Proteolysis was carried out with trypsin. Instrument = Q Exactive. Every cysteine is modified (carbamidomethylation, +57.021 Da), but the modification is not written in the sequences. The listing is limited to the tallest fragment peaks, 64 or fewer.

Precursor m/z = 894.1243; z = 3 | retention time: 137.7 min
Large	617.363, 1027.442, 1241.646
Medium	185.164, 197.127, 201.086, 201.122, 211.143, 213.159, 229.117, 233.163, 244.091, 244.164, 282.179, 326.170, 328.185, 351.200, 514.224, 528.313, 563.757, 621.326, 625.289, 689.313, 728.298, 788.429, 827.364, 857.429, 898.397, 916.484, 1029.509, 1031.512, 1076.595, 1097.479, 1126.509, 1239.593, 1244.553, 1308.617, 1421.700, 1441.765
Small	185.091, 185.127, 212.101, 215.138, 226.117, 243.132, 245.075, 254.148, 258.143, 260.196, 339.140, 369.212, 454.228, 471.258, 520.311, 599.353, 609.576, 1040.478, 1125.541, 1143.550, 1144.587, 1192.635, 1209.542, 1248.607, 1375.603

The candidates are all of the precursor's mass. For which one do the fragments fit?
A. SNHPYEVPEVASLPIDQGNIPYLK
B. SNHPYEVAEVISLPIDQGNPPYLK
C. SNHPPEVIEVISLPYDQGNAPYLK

B fits best. Number of matched b and y ions: 5 for A, 19 for B and 3 for C.

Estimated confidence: 99%
Fragment ions: y2 at 260.196, y4 at 520.311, y5 at 617.363, y7 at 788.429, y8 at 916.484, y9 at 1031.512, y10 at 1144.587, y11 at 1241.646, y11++ at 621.326, y13 at 1441.765, b3 at 339.140, b6 at 728.298, b7 at 827.364, b8 at 898.397, b9 at 1027.442, b9++ at 514.224, b10 at 1126.509, b10++ at 563.757, b11 at 1239.593, b12-H2O at 1308.617, b13-H2O at 1421.700, internal VI-CO at 185.164, internal AE at 201.086, internal IS at 201.122, internal LP at 211.143, internal NP at 212.101, internal VI at 213.159, internal EV at 229.117, internal DQ at 244.091, internal PID at 326.170, internal PIDQ at 454.228, internal PPYL at 471.258, internal PIDQGN at 625.289, internal PYEVAE at 689.313